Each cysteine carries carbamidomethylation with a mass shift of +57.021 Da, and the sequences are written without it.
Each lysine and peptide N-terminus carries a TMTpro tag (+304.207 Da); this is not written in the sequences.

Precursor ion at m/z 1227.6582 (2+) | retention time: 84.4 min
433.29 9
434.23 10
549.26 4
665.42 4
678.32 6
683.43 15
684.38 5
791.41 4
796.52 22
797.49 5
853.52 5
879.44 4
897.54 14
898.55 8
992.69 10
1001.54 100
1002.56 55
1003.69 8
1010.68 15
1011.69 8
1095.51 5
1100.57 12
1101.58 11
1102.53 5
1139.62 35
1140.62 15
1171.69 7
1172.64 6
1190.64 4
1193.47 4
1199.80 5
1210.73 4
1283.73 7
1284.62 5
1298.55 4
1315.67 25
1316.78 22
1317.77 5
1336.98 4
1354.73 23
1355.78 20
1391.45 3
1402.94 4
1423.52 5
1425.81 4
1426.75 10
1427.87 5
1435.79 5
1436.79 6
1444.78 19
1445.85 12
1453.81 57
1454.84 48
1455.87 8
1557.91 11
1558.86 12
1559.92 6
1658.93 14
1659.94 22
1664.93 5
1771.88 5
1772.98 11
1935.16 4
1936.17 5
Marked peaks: 433.29 (b1), 434.23 (y4), 549.26 (y5), 665.42 (b3-H2O), 678.32 (y6), 683.43 (b3), 684.38 (b3 iso1), 791.41 (y7), 796.52 (b4), 797.49 (b4 iso1), 879.44 (b5-H2O), 897.54 (b5), 898.55 (b5 iso1), 992.69 (b6-H2O), 1001.54 (y9), 1002.56 (y9 iso1), 1010.68 (b6), 1100.57 (y10), 1139.62 (b7), 1140.62 (b7 iso1), 1171.69 (y11), 1172.64 (y11 iso1), 1210.73 (y12-H2O), 1283.73 (b9), 1284.62 (b9 iso1), 1315.67 (y13), 1316.78 (y13 iso1), 1354.73 (b10), 1355.78 (b10 iso1), 1425.81 (a11), 1426.75 (y14-H2O), 1427.87 (y14-H2O iso1), 1435.79 (b11-H2O), 1436.79 (b11-NH3), 1444.78 (y14), 1445.85 (y14 iso1), 1453.81 (b11), 1454.84 (b11 iso1), 1557.91 (y15), 1558.86 (y15 iso1), 1658.93 (y16), 1771.88 (y17), 1935.16 (y18), 1936.17 (y18 iso1)
Proposed sequence: QSYLTLESGAVPLLEDTASR (high, 99%)
Modifications: only the fixed ones
Elemental formula: C101[13C]7H177N25[15N]2O37
Precursor error: +1.8 ppm
Share of listed intensity explained: 84%
Cleavages seen: 14 of 19
From protein: Nesprin-2 (SYNE2, Q8WXH0)
Residues: 5231-5250
Measured neutral mass: 2453.302 Da

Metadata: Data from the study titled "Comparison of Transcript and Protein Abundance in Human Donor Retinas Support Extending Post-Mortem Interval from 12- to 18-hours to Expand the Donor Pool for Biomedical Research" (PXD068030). The material is from Homo sapiens. Recorded for this sample: material: retina (macular punch inferior to fovea); mixed in multiplex: post-mortem interval 12 h and 18 h, 7 donors; fraction: high pH fraction 24% acetonitrile. Protease for the digest: trypsin. MS2 spectra: CID, acquired on Orbitrap Eclipse. Expect fragment mass errors of up to 0.5 m/z.